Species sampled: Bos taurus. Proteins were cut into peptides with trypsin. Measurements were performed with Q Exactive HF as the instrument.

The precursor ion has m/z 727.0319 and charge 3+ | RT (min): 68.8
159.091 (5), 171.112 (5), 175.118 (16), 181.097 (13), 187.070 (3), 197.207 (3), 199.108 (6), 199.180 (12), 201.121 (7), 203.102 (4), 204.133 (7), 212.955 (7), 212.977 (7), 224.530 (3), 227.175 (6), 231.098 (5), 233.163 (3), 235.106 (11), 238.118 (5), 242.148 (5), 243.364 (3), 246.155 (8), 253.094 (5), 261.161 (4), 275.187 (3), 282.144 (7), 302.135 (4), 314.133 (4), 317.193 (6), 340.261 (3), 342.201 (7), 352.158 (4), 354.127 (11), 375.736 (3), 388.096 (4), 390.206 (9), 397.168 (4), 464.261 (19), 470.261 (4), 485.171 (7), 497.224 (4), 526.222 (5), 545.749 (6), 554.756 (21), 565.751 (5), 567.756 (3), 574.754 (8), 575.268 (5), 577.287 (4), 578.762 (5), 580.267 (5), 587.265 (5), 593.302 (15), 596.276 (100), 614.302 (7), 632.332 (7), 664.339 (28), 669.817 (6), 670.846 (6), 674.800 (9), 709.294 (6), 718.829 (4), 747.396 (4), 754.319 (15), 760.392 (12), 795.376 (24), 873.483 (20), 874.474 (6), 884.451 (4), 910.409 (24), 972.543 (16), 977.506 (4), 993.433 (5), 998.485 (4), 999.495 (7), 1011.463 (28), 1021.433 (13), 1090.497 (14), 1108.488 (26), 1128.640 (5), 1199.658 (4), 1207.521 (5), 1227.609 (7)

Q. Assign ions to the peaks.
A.
- y1, 175.118
- y3, 390.206
- y5, 632.332
- y6, 760.392
- y7, 873.483
- y8, 972.543
- y10, 1128.640
- y11, 1199.658
- b2, 253.094
- b3, 352.158
- b5, 580.267
- b6, 754.319
- b9^2, 526.222
- b10, 1108.488
- b11, 1207.521
- internal VIQE, 470.261

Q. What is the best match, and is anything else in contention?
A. DHVEVC[Propionamide]PEAGVVIQELSQR 0.99

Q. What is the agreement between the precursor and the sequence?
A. Compared with the calculated m/z (727.0319), the error amounts to 0.0 ppm.